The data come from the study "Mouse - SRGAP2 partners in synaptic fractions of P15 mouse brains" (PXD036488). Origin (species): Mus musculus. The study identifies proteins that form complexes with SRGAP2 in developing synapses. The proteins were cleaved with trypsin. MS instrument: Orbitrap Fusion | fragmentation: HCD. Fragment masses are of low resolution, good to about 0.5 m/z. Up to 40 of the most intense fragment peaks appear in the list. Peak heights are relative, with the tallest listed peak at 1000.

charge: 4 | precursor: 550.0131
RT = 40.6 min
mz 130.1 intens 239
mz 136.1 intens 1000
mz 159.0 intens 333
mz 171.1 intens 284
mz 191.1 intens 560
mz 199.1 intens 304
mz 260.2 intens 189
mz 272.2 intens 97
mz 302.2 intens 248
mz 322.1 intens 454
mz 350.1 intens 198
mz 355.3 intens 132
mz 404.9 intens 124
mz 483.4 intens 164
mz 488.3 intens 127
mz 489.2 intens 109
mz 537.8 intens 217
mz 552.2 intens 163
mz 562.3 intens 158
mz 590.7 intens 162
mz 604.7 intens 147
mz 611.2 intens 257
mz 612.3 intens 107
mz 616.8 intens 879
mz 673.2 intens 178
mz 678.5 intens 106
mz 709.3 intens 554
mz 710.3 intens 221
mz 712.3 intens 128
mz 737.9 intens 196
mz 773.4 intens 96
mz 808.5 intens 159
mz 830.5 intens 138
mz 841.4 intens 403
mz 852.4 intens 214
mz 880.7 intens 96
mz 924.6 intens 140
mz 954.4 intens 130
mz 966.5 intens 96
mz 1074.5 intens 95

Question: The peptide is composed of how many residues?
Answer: It has 19 residues.

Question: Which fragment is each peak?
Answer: 562.3 y5; 709.3 y6 +F; 355.3 y6++; 808.5 y7 +V; 404.9 y7++; 966.5 y9 +GT; 604.7 y11++ +IE; 737.9 y13++ +HE; 773.4 y14++ +A; 830.5 y15++ +N; 924.6 y17++ +ST; 350.1 b2 +YW; 552.2 b9++; 954.4 b16++; 130.1 y1-NH3; 322.1 a2; 616.8 b10++ or y17+++; 136.1 Imm-Y; 159.0 Imm-W; 710.3 y6 isotope

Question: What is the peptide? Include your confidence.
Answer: YWSTNAHEIEGTVFDRSGK (confident, 99%)

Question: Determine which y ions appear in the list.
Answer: y5, y6, y7, y9, y11, y13, y14, y15 and y17.